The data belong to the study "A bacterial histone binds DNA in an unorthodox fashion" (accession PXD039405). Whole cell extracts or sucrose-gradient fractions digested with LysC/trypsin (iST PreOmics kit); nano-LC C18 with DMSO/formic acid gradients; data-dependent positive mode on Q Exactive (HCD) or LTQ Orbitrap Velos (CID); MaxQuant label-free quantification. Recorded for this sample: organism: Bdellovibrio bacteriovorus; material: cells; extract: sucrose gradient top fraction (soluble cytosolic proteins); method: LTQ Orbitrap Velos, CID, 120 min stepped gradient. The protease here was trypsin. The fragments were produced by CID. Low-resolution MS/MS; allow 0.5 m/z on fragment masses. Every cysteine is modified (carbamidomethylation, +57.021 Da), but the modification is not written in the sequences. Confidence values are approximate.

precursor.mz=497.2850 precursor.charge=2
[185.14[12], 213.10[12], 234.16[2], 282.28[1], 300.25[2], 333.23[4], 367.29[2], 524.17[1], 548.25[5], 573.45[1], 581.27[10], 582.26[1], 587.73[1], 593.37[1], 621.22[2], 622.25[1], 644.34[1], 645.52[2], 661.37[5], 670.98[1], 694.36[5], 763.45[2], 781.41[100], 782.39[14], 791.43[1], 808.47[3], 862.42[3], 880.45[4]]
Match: IVSVTEAFK, 90%
Modified residues: none
Elemental formula: C46H76N10O14
Calculated monoisotopic mass: 992.5542 Da
Mass error: +1.2 ppm
Explained intensity: 76%
Bonds covered: 3 of 8
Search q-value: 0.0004
Species: Bdellovibrio bacteriovorus
Neutral mass: 992.555 Da
What each peak is: y6 694.36, y7 781.41, y8 880.45, b2 213.10, y8-H2O 862.42, a2 185.14, y7 isotope 782.39